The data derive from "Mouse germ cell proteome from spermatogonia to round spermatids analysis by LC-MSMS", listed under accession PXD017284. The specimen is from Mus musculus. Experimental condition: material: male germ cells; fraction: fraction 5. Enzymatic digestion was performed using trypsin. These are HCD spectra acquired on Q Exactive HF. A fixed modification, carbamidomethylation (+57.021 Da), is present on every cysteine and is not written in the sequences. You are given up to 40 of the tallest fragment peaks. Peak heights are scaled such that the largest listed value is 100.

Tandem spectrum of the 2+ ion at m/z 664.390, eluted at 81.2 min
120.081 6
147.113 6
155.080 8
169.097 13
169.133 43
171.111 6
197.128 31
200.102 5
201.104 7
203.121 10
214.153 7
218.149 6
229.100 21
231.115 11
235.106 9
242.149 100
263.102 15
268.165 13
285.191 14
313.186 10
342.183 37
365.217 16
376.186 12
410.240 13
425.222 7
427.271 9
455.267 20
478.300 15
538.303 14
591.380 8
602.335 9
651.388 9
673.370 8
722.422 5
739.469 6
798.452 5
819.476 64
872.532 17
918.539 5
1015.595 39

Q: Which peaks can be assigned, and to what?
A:
242.149	b3
819.476	y7
169.133	internal PV-CO
1015.595	y9
342.183	internal PMI
197.128	internal PV
229.100	internal PM
455.267	internal PMII
365.217	y3
478.300	y4
538.303	internal PVPMI
285.191	a4
169.097	internal AP
268.165	internal APV
410.240	b5
313.186	b4
602.335	internal PMIIF
651.388	internal PVPMII
673.370	internal PMIIFA
591.380	y5
201.104	internal PM-CO
425.222	internal PVPM
214.153	a3
171.111	internal GL
120.081	immonium F
218.149	y2
147.113	y1
722.422	y6
918.539	y8

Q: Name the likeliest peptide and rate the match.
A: AGLAPVPMIIFAK, probability 0.99